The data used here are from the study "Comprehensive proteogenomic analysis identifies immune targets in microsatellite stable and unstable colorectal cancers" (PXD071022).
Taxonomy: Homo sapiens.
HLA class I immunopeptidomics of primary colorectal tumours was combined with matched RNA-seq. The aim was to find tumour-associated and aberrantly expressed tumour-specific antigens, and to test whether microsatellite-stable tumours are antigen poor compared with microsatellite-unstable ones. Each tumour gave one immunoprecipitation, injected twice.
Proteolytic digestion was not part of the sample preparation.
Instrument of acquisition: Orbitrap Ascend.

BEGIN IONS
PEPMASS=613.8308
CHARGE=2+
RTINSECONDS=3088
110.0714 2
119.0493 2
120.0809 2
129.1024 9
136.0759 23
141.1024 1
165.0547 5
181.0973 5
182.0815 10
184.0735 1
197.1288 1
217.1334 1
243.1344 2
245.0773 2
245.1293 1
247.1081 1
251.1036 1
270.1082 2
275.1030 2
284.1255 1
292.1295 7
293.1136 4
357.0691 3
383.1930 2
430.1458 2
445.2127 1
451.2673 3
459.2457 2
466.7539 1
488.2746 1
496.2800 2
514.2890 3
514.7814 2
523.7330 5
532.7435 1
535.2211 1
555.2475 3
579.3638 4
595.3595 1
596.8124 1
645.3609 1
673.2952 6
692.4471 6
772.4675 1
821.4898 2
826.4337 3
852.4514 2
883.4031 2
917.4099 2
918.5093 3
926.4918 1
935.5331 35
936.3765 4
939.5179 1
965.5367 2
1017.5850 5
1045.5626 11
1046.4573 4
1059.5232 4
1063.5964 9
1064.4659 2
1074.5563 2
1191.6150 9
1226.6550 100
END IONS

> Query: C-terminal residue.
That is tyrosine (Y).

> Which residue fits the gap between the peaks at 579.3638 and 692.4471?
A gap of 113.0833 fits leucine or isoleucine (L/I), residue mass 113.0841.

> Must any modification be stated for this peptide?
No, none.

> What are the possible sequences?
1) YQNEIKRLY	almost certain, 99%

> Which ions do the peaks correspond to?
136.0759 = imm(Y), 182.0815 = y1, 275.1030 = b2-NH3, 292.1295 = b2, 451.2673 = y3, 466.7539 = b7²⁺, 514.2890 = b8-H2O²⁺, 514.7814 = b8-NH3²⁺, 535.2211 = b4, 579.3638 = y4, 692.4471 = y5, 821.4898 = y6, 918.5093 = y7-NH3, 935.5331 = y7, 1063.5964 = y8, 1226.6550 = parent
Apparently also in the isolation window: YKEDHPFEY, charge 2, m/z 614.27; its peaks: 555.2475 = y4, 673.2952 = b5, 936.3765 = y7, 1046.4573 = b8, 1064.4659 = y8